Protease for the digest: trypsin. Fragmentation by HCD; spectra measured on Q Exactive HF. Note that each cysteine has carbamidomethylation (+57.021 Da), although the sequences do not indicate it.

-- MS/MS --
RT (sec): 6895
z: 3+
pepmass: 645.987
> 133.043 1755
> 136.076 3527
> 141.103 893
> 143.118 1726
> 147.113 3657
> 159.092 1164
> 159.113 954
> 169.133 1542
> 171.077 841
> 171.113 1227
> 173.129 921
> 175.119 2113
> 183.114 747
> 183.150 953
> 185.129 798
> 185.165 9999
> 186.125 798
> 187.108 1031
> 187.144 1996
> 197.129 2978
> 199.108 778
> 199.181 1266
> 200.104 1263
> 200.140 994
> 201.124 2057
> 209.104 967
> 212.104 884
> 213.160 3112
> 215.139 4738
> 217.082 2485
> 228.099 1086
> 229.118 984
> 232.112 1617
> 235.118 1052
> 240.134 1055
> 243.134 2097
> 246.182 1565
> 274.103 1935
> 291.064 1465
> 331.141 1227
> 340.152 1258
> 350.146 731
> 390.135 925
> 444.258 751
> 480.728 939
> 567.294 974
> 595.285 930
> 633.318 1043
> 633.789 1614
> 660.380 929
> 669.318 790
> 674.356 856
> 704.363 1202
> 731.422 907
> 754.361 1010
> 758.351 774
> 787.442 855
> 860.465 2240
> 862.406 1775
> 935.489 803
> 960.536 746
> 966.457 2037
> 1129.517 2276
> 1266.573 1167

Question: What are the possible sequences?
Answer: IVTDGIAHYFDASGNEVK, 99%

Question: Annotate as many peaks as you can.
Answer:
immonium Y 136.076
y1 147.113
a2 185.165
b2 213.160
y2 246.182
int. TDG 274.103
y6 633.318
y11 2+ 633.789
y12 2+ 669.318
y7 704.363
y14 2+ 754.361
y16 2+ 862.406
y9 966.457
y10 1129.517
y11 1266.573

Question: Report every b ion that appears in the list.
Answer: b2.

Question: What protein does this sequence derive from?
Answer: DUF1080 domain-containing protein (pqn-52, G4SL51, Caenorhabditis elegans), residues 479 to 496.

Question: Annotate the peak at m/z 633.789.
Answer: m/z 633.789 is y11 2+: the last 11 residues (HYFDASGNEVK), charge 2+.

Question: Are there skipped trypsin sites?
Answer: No, none.